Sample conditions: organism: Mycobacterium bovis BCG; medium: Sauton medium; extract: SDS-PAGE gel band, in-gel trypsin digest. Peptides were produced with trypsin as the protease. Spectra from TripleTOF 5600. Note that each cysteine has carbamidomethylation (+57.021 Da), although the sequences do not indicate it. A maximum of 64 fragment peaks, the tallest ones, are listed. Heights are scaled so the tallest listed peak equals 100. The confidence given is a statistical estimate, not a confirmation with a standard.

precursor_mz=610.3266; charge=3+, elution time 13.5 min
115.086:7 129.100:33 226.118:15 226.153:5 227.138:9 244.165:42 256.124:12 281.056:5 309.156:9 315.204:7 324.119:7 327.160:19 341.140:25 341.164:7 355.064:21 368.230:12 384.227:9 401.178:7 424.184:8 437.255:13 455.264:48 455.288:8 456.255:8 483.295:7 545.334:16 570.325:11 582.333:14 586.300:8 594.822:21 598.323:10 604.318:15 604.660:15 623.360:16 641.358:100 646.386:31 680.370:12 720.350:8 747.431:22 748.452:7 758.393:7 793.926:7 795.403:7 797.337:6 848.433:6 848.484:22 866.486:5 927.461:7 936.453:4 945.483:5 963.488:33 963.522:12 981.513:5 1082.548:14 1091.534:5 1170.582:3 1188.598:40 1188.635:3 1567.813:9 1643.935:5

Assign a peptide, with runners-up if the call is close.
SVKPASAPQDTTTSTIPK (99%)

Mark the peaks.
y2: 244.165
y5: 545.334
y6: 646.386
y7: 747.431
y8: 848.484
y9: 963.488
y11: 1188.598
b3: 315.204
b5: 483.295
b6: 570.325
b7: 641.358
b9: 866.486
b10: 981.513
b11: 1082.548
y2-NH3: 227.138
y9-H2O: 945.483
y11-H2O: 1170.582
y11-NH3^2: 586.300
b7-H2O: 623.360
b16-H2O: 1567.813
prec-H2O^3: 604.318
prec-NH3^3: 604.660
PQ internal: 226.118
KPAS internal: 384.227

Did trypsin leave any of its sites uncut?
Missed cleavages: none.

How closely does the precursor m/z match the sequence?
Theoretical m/z 610.3265; mass error +0.1 ppm.

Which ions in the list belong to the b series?
b3, b5, b6, b7, b9, b10 and b11.

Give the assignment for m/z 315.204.
mz=315.204; ion=b3; description=the first 3 residues (SVK), charge 1+